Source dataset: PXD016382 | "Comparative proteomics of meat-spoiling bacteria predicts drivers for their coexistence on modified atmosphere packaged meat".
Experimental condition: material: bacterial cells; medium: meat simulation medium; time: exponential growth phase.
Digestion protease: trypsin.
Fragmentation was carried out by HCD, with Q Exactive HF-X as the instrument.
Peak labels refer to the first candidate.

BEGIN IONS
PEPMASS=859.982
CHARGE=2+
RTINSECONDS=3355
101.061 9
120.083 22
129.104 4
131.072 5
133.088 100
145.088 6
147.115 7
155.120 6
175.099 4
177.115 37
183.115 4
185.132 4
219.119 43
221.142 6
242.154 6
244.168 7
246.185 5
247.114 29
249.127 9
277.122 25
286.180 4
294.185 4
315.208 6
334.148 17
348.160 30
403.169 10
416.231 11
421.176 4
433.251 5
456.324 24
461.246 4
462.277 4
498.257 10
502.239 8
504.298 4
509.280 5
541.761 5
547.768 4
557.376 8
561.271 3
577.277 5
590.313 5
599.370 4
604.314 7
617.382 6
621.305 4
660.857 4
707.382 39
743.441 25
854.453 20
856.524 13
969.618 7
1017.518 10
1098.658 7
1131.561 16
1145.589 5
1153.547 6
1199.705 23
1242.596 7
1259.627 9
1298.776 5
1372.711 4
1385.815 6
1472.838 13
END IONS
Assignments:
y1: 147.12
y2: 246.19
y4: 456.32
y5: 557.38
y7: 743.44
y8: 856.52
y9: 969.62
y10: 1098.66
y11: 1199.71
y12: 1298.78
y13: 1385.82
y14: 1472.84
b2: 247.11
b3: 334.15
b6: 621.31
y1-H2O: 129.10
b2-CH4SO: 183.12
b4-H2O: 403.17
b5-H2O: 502.24
a2: 219.12
Matches:
1) M[Oxidation]VSSVTELIGETPIVK - almost certain, 99%
Mods: oxidation on M1
Molecular formula: C75H131N17O26S
Explained intensity: 34%
Bonds covered: 12 of 15
Species: Carnobacterium divergens
Residues the ladder does not order: M1-V2, G10-E11, P13-I14